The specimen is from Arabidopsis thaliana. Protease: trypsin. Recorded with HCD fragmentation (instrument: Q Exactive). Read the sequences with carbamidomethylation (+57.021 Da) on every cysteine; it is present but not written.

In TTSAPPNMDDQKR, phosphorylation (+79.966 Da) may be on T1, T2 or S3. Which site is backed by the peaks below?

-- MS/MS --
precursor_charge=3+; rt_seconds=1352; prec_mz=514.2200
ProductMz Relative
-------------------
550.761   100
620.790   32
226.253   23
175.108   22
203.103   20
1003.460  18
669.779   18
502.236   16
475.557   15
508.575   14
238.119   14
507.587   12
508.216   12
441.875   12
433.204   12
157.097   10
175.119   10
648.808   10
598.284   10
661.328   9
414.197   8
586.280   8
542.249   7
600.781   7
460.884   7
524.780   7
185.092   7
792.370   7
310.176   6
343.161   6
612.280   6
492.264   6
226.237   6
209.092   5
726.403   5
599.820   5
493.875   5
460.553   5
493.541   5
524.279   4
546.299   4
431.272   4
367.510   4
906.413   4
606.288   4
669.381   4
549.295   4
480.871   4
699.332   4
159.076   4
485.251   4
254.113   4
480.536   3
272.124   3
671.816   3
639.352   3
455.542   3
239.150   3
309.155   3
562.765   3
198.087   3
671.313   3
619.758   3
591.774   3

The observation of b2 at 203.103 and y11++ at 669.779 is consistent with S3 and inconsistent with T2. b2 at 203.103 and y11++ at 669.779 can be explained by S3 but not by T1. The modification is assigned to S3: TTS[Phospho]APPNMDDQKR.

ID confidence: near certain
Annotated peaks: {"175.119": "y1", "431.272": "y3", "546.299": "y4", "661.328": "y5", "792.370": "y6", "906.413": "y7", "1003.460": "y8", "502.236": "y8++", "550.761": "y9++", "586.280": "y10++", "669.779": "y11++", "480.536": "y12+++", "203.103": "b2", "542.249": "y9-NH3++", "620.790": "y11-H3PO4++", "671.313": "y12-H3PO4++", "185.092": "b2-H2O", "272.124": "b3-H3PO4", "343.161": "b4-H3PO4", "175.108": "a2", "508.216": "p-H2O+++", "309.155": "int. PPN", "480.871": "y12+++ 13C", "671.816": "y12-H3PO4++ 13C"}